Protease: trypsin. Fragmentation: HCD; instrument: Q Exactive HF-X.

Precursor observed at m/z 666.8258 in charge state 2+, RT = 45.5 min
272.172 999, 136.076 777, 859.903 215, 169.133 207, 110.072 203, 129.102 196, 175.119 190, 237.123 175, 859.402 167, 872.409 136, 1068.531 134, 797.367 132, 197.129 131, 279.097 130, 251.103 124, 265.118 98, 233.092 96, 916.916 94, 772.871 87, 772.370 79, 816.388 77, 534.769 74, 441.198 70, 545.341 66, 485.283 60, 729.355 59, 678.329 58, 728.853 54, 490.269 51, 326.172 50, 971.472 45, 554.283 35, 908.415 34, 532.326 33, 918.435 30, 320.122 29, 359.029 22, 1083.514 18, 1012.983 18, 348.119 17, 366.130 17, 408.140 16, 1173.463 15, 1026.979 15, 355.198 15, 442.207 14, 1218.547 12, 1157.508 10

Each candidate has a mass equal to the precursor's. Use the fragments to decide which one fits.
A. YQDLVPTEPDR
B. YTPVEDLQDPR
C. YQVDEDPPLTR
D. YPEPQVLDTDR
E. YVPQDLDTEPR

Answer: B

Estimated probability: 0.98
Explained peaks: 272.17 -> y2, 136.08 -> immonium Y, 169.13 -> internal PV-CO, 175.12 -> y1, 237.12 -> a2, 872.41 -> y7, 1068.53 -> y9, 197.13 -> internal PV, 265.12 -> b2, 534.77 -> y9 2+, 441.20 -> internal PVED, 326.17 -> internal PVE, 971.47 -> y8, 554.28 -> internal PVEDL